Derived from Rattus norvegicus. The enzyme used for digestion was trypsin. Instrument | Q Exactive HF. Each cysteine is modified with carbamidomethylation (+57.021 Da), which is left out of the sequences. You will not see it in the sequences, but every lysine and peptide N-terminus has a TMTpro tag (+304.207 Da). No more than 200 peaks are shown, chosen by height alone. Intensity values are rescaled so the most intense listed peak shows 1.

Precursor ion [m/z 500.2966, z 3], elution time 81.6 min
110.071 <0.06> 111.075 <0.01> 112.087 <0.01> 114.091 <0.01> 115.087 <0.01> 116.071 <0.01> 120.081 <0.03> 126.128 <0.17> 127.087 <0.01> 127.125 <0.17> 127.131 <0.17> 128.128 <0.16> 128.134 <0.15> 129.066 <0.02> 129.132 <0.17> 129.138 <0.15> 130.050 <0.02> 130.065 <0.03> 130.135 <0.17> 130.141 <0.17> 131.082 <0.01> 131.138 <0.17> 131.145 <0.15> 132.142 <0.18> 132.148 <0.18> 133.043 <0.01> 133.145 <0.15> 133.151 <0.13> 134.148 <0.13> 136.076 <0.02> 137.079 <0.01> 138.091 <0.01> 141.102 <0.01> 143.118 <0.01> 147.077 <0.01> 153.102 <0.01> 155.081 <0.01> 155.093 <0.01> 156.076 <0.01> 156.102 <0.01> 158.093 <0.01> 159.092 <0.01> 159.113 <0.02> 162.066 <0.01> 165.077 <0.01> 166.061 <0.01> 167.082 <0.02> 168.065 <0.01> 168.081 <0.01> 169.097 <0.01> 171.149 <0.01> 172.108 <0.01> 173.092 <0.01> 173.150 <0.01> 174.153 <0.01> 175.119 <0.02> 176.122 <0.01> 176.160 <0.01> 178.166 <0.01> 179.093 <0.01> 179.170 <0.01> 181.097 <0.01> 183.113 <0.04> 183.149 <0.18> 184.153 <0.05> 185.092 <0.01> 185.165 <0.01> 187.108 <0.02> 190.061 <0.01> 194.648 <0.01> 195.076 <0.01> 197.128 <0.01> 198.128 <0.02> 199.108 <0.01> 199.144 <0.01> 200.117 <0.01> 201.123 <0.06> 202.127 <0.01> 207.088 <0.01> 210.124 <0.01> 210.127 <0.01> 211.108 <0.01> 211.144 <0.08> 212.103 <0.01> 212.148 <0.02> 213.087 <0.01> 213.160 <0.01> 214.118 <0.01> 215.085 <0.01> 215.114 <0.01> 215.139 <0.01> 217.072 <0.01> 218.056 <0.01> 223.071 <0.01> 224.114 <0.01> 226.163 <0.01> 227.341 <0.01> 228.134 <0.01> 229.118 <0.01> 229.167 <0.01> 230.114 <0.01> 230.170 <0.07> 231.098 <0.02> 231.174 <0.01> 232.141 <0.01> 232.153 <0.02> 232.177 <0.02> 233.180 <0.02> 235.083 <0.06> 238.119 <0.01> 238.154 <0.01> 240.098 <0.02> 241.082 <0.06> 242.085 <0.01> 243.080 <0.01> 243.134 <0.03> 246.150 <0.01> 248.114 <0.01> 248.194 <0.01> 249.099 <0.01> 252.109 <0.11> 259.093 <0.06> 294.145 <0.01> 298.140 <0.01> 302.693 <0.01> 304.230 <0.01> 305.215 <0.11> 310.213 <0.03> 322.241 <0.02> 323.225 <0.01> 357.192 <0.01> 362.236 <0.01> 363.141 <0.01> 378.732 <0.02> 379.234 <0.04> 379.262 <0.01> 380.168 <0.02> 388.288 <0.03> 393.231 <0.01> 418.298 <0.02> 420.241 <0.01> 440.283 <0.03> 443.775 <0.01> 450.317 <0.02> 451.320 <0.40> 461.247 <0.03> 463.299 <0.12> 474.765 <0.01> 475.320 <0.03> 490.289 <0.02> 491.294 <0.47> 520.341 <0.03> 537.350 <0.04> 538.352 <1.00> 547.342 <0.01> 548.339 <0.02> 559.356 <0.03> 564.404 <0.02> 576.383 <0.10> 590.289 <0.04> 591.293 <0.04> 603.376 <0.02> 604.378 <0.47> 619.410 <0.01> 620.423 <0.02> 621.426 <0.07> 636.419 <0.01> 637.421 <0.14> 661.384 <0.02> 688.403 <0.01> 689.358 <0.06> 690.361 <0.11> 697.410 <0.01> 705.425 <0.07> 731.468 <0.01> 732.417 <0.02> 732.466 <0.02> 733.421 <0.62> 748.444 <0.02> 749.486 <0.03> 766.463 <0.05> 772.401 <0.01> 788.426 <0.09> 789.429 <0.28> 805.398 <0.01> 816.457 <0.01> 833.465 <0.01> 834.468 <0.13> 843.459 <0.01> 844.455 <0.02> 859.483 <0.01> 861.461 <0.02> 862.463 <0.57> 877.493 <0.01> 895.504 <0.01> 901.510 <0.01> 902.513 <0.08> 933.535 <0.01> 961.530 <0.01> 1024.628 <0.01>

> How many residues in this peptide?
7 amino acid residues.

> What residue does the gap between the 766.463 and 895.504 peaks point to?
The interval measures 129.041 and matches glutamate (E), residue mass 129.043.

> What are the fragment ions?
{"451.320": "y1+ +K", "226.163": "y1++", "538.352": "y2+ +S", "637.421": "y3+ +V", "766.463": "y4+ +E", "895.504": "y5+ +E", "491.294": "b1+ +W", "604.378": "b2+ +L", "733.421": "b3+ +E", "862.463": "b4+ +E", "961.530": "b5+ +V", "520.341": "y2-H2O+", "619.410": "y3-H2O+", "877.493": "y5-H2O+", "844.455": "b4-H2O+", "463.299": "a1+", "576.383": "a2+", "705.425": "a3+", "834.468": "a4+", "933.535": "a5+", "159.113": "int VS-CO", "169.097": "int VS-H2O", "187.108": "int VS", "201.123": "int EV-CO", "211.108": "int EV-H2O", "215.139": "int LE-CO", "229.118": "int EV", "231.098": "int EE-CO", "241.082": "int EE-H2O", "243.134": "int LE", "259.093": "int EE", "159.092": "imm W", "305.215": "cleaved tag", "126.128": "reporter ion", "127.125": "reporter ion", "127.131": "reporter ion", "128.128": "reporter ion", "128.134": "reporter ion", "129.132": "reporter ion", "129.138": "reporter ion", "130.135": "reporter ion", "130.141": "reporter ion", "131.138": "reporter ion", "131.145": "reporter ion", "132.142": "reporter ion", "132.148": "reporter ion", "133.145": "reporter ion", "133.151": "reporter ion", "134.148": "reporter ion", "202.127": "int EV-CO M+1", "242.085": "int EE-H2O M+1"}

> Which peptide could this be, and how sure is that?
1. WLEEVSK (99%)